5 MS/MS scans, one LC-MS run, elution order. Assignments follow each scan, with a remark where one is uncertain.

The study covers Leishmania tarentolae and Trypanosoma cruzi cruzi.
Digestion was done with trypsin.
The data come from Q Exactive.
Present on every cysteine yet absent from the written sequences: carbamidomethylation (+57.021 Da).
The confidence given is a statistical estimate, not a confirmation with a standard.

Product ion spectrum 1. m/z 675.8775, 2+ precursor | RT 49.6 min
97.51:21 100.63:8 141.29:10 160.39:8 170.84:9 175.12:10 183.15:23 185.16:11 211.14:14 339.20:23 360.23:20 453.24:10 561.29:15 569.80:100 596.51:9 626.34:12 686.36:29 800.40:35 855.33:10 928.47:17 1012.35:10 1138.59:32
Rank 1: VLPLQNPNN[Deamidated]GKR
Estimated probability: 0.95
Alternatives: none found
Modified residues: deamidation on N9
Ion assignments:
y1: 175.12
int LP-CO: 183.15
a2: 185.16
int LP: 211.14
int PLQ: 339.20
y3: 360.23
int PLQN: 453.24
y10-NH3^2: 561.29
y10^2: 569.80
y11^2: 626.34
y6: 686.36
y7: 800.40
y8: 928.47
y10: 1138.59

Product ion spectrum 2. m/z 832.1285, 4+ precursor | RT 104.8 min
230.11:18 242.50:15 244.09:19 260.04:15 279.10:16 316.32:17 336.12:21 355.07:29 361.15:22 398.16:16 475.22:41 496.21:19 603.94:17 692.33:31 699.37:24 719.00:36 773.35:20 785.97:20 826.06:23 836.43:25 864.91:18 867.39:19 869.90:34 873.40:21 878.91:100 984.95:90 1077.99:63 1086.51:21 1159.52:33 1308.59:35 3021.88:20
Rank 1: DSVRQLHEKSTDDTGSPDWYTGASPVYN[Deamidated]GAA
Estimated probability: 0.85
Alternatives: none of these (0.15)
Modified residues: deamidation on N28
Ion assignments:
int TGA: 230.11
int N[Deamidated]GA: 244.09
int YN[Deamidated]: 279.10
int YN[Deamidated]G: 336.12
int PVYN[Deamidated]: 475.22
y5: 496.21
y7: 692.33
b6: 699.37
b19^3: 719.00
b20^3: 773.35
b7: 836.43
b16-H2O^2: 869.90
b16^2: 878.91
b18^2: 984.95
b19^2: 1077.99
b20^2: 1159.52
b24-H2O^2: 1308.59

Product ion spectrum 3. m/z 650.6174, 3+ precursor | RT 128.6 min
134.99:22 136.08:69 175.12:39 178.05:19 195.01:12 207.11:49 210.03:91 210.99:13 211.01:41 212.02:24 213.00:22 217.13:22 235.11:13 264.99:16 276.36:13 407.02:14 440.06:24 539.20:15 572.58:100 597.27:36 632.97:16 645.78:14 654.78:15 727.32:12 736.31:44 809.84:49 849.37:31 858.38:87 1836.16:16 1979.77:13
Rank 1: AYPFYDAPNPPEFVER with a calcium ion in place of two protons (+37.947 Da); the site is not settled
Estimated probability: 0.40
Alternatives: none of these (0.60)
Ion assignments:
imm Y: 136.08
y1: 175.12
a2: 207.11
b2: 235.11
y14^3: 572.58
y10^2: 597.27
y11-H2O^2: 645.78
y11^2: 654.78
y12^2: 736.31
y13^2: 809.84
y14-H2O^2: 849.37
y14^2: 858.38

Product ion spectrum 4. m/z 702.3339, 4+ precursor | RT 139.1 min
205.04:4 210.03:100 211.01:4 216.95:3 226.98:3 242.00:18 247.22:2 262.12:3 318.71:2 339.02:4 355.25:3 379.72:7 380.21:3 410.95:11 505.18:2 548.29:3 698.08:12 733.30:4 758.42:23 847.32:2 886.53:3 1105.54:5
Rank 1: ASQNTCAM[Oxidation]LTTFNEIDMTPLIEMR via the M+3 peak
Estimated probability: 0.50
Alternatives: none of these (0.50)
Ion assignments:
y6^2: 379.72
y4: 548.29
y6: 758.42
y9: 1105.54

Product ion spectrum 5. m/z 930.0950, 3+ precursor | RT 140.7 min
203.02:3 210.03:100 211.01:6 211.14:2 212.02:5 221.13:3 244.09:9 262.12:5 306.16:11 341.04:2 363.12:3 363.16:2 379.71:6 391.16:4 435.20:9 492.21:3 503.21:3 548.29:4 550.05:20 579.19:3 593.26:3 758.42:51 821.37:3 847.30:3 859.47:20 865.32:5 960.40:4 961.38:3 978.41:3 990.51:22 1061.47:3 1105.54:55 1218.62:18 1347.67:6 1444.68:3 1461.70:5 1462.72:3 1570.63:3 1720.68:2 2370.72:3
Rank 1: ASQN[Deamidated]TCAMLTTFNEIDMTPLIEMR
Estimated probability: 0.85
Alternatives: ASQ[Deamidated]NTCAMLTTFNEIDMTPLIEMR (0.15)
Modified residues: deamidation on N4
Ion assignments under the best match:
int PL: 211.14
int QN[Deamidated]: 244.09
int FN: 262.12
y2: 306.16
int CAM: 363.12
y6^2: 379.71
int FNE: 391.16
y3: 435.20
int TFNE: 492.21
b5: 503.21
y4: 548.29
y6: 758.42
y7: 859.47
b8: 865.32
b9-H2O: 960.40
b9-NH3: 961.38
b9: 978.41
y8: 990.51
y9: 1105.54
y10: 1218.62
y11: 1347.67
y12-NH3: 1444.68
y12: 1461.70